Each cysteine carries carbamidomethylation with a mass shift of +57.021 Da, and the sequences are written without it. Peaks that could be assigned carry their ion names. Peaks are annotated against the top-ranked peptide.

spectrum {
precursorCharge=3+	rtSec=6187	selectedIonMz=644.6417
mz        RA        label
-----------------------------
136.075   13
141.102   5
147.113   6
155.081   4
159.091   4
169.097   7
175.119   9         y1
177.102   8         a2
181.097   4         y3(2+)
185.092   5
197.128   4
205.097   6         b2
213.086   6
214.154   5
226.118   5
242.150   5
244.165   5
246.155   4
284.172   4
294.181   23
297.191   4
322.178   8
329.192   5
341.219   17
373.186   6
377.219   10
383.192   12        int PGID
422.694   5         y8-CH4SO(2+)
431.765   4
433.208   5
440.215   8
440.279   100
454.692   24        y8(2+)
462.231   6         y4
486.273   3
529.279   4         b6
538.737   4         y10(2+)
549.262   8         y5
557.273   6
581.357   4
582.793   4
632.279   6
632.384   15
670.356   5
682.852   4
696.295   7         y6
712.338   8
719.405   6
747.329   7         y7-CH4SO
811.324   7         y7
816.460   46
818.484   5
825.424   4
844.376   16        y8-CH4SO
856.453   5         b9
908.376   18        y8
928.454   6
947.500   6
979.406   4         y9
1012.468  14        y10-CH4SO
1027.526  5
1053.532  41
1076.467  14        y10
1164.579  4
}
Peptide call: GFIGPGIDVPAPDM(ox)STGER
Probability correct: 0.99
Mods: oxidation on M14 | Theoretical neutral mass: 1930.9095 Da | Matched intensity: 29% | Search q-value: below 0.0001 | Protein: Glutamate dehydrogenase 1, mitochondrial (Glud1, P26443) | Observed mass: 1930.903 Da | Order not fixed by the main ion series: G1-F2, I3-G6, I7-V9, G17-E18

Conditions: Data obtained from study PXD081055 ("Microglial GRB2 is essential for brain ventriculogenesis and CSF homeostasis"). The sample analysed here came from Mus musculus. The sample: material: whole brain; genotype: wild type (Grb2 fl/fl control). Protease used: trypsin. The spectra come from Q Exactive Plus, and fragmentation was by HCD.